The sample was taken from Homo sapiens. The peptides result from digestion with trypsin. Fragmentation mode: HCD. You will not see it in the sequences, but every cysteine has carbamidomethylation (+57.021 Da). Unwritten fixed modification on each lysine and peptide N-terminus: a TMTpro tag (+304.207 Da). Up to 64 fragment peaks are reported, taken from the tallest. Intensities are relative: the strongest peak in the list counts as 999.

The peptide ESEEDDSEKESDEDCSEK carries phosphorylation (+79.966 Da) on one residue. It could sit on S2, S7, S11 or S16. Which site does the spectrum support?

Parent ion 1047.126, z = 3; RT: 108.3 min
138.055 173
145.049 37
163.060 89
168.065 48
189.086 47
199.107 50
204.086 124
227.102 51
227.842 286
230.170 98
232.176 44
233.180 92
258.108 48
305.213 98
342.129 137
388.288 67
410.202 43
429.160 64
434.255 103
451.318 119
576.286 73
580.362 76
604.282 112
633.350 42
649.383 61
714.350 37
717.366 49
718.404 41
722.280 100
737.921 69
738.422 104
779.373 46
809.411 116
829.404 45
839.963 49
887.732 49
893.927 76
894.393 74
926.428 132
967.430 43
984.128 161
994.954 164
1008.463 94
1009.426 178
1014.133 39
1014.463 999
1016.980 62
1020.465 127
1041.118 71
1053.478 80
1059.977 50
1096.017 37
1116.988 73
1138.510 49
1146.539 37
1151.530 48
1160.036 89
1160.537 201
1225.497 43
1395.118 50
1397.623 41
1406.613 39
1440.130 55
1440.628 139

What is seen for b12^2 at 994.954 and b14^2 at 1116.988 fits S16 and does not fit S11. ion(s): b10^2 at 893.927, b12^2 at 994.954 and b14^2 at 1116.988 | fits: S16 | does not fit: S7. For b10^2 at 893.927, b12^2 at 994.954 and b6 at 1009.426, S16 gives a match and placement on S2 gives none. Position of the modification: S16. Written out: ESEEDDSEKESDEDCS(ph)EK.

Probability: 0.99
Labelled peaks: 305.213: intact tag, 434.255: b1, 451.318: y1, 580.362: y2, 649.383: y3-H3PO4, 779.373: b4, 809.411: y4-H3PO4, 829.404: b9^2, 893.927: b10^2, 894.393: b5, 994.954: b12^2, 1009.426: b6, 1014.463: precursor-H3PO4^3, 1016.980: y12-H3PO4^2, 1041.118: precursor-H2O^3, 1053.478: y6-H3PO4, 1116.988: b14^2, 1225.497: b8